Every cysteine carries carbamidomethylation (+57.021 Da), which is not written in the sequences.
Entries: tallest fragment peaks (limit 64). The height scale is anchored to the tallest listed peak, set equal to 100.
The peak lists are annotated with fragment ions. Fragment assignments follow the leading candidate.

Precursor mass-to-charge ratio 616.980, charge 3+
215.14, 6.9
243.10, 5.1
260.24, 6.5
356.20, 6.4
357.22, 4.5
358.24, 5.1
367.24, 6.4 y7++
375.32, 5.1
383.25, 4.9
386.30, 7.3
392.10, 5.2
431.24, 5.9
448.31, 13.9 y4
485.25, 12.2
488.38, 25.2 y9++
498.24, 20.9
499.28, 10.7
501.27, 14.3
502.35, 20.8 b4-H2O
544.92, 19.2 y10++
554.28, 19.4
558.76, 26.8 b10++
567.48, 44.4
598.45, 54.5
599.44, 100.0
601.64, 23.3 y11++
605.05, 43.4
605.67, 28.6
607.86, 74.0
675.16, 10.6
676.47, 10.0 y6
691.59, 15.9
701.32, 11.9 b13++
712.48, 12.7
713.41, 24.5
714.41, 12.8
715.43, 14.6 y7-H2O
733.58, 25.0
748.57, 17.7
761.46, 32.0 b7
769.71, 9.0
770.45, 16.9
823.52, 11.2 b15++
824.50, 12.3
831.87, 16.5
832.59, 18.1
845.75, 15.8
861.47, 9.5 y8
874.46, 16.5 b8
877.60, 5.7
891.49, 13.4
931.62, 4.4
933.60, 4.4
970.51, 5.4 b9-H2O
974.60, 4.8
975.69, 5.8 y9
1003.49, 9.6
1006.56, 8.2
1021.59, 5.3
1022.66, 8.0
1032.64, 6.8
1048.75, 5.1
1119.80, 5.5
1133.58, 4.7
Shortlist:
1. KFDEAGILNQGNNPFGK 99%
Chemical formula: C82H125N23O26; Calculated mass: 1847.9166 Da; Intensity explained: 25%; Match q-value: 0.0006; Organism: Staphylococcus aureus; Precursor neutral mass: 1847.918 Da

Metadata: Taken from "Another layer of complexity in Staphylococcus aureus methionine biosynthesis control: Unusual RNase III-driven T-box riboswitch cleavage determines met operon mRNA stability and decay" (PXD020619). Material from Staphylococcus aureus subsp. aureus str. Newman was analysed. Sample conditions: strain: Newman; material: cells; medium: chemically defined medium without methionine; treatment: methionine addition after methionine deprivation; dose: 10 mM methionine. Proteins were subjected to digestion with trypsin. The fragment scans are low resolution (about ±0.5 m/z).